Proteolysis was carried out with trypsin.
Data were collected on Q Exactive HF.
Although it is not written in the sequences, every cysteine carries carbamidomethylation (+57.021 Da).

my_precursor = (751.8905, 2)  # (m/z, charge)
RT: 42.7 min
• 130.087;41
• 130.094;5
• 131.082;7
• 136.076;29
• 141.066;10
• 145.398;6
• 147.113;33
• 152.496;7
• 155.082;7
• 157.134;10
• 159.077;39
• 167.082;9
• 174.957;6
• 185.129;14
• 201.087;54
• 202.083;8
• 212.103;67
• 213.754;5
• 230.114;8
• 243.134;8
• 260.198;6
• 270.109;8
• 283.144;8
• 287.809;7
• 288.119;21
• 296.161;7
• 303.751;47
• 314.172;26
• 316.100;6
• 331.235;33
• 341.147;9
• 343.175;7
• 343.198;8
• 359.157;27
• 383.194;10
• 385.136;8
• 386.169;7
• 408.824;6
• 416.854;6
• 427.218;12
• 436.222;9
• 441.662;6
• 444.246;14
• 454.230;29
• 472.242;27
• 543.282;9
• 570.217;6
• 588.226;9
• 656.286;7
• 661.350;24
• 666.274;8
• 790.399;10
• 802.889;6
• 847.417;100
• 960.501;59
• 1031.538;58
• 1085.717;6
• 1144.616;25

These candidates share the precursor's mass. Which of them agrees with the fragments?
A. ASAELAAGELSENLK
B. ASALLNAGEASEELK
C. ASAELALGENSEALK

C: ASAELALGENSEALK. Matched b and y ion counts: 10 for A, 5 for B and 14 for C.

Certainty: firm, 99%
Interpreted peaks:
* 130.087 = y(1)-NH3
* 131.082 = a(2)
* 141.066 = b(2)-H2O
* 147.113 = y(1)
* 157.134 = int LA-CO
* 159.077 = b(2)
* 185.129 = int LA
* 201.087 = int AE
* 202.083 = int NS
* 212.103 = b(3)-H2O
* 230.114 = b(3)
* 243.134 = int EL
* 260.198 = y(2)
* 270.109 = int SAE-H2O
* 288.119 = int SAE
* 296.161 = int AEL-H2O
* 314.172 = int AEL
* 331.235 = y(3)
* 341.147 = b(4)-H2O
* 359.157 = b(4)
* 444.246 = a(5)
* 454.230 = b(5)-H2O
* 472.242 = b(5)
* 543.282 = b(6)
* 661.350 = y(6)
* 790.399 = y(7)
* 847.417 = y(8)
* 960.501 = y(9)
* 1031.538 = y(10)
* 1144.616 = y(11)